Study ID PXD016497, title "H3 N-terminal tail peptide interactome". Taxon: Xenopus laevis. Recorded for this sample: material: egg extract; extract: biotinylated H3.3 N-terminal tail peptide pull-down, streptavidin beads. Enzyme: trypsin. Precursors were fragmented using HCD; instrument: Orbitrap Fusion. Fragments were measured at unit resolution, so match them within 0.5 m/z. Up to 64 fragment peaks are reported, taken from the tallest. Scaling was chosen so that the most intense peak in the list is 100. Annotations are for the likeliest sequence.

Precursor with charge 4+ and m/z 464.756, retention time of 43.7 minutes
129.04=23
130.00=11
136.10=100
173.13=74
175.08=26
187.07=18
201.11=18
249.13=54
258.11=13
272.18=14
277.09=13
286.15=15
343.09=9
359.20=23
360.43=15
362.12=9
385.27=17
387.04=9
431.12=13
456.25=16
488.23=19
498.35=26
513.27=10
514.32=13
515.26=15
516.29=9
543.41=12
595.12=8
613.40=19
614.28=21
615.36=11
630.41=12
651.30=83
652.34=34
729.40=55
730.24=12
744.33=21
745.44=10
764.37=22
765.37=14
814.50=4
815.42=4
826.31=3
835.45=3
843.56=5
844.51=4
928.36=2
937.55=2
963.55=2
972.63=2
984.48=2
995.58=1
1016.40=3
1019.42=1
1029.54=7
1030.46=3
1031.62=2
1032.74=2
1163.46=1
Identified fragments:
y1+: 175.08
y2+: 272.18
y4+: 514.32
y5+: 613.40
y6+: 744.33
y7+: 843.56
y8+: 972.63
y9+: 1029.54
y9++: 515.26
b2+: 286.15
b3+: 385.27
b4+: 498.35
a1+: 129.04
a2+ or y4++: 258.11
y6+ 13C: 745.44
y9+ 13C: 1030.46
Candidate: REVLESLGEVMVNKPR
Est. probability: 99%
Could also be: none
Molecular formula: C79H138N24O25S
Calculated monoisotopic mass: 1854.9986 Da
Bond coverage: 11 of 15
Observed mass: 1854.995 Da
Order not fixed by the main ion series: R1-E2, E5-L7, N13-K14